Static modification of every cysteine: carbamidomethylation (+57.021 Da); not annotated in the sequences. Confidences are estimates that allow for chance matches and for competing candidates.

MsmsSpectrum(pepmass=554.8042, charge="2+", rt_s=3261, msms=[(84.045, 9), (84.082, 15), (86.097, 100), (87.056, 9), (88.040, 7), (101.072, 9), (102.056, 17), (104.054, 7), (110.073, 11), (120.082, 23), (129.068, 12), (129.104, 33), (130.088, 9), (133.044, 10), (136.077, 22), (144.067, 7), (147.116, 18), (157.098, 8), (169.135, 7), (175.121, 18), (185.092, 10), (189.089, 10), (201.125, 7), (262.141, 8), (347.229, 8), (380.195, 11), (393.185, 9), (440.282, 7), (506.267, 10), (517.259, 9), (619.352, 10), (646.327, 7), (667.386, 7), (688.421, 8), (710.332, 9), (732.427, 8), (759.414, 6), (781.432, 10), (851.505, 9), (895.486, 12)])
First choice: AGEYDILSIK
Confidence: low
Precursor neutral mass: 1107.594 Da
Fragment assignments: 84.045 [immonium E-H2O] | 84.082 [immonium K-NH3] | 86.097 [immonium L/I] | 88.040 [immonium D] | 101.072 [a2] | 102.056 [immonium E] | 129.068 [b2] | 129.104 [y1-H2O] | 130.088 [y1-NH3] | 136.077 [immonium Y] | 147.116 [y1] | 347.229 [y3] | 688.421 [y6]

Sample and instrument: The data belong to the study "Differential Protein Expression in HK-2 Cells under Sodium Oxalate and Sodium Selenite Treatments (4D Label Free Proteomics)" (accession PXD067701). Sampled organism(s): Homo sapiens. Sample details: strain: HK-2; material: cells. enzyme=trypsin. Recorded with HCD fragmentation (instrument: Q Exactive).